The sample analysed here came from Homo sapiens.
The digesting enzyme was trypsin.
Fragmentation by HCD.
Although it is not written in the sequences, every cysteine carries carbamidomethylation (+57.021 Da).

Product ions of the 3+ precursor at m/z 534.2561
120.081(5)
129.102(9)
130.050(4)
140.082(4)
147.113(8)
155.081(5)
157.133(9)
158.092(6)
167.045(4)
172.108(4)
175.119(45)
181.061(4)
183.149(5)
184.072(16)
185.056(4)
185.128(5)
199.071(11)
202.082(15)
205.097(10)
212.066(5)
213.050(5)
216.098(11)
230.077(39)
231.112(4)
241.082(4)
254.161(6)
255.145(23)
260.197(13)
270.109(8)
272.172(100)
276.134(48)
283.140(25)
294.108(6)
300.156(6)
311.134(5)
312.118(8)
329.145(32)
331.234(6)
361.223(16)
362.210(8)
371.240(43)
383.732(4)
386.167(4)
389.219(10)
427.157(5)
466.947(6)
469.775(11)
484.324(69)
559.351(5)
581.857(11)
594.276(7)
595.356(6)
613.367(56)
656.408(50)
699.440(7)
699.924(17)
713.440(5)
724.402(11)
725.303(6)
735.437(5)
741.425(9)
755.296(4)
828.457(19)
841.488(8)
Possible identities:
#1 NDVGGGGSESQELVPR | 99%
Calculated mass: 1599.7489 Da; Mass error: -1.5 ppm; Bond coverage: 10 of 15; Protein match: Smad nuclear-interacting protein 1 (SNIP1, Q8TAD8); Residues: 193-208; Organism: Homo sapiens
Peak identities: y1-17 (158.092), y1 (175.119), a2 (202.082), b2-18 (212.066), b2-17 (213.050), internal SQ (216.098), b2 (230.077), y2-18 (254.161), y2-17 (255.145), y2 (272.172), b3-18 (311.134), b3-17 (312.118), b3 (329.145), y6-18^2 (362.210), y3 (371.240), b4 (386.167), y4 (484.324), y5-18 (595.356), y5 (613.367), y6-17 (724.402), y6 (741.425), b9-18 (755.296), y7 (828.457)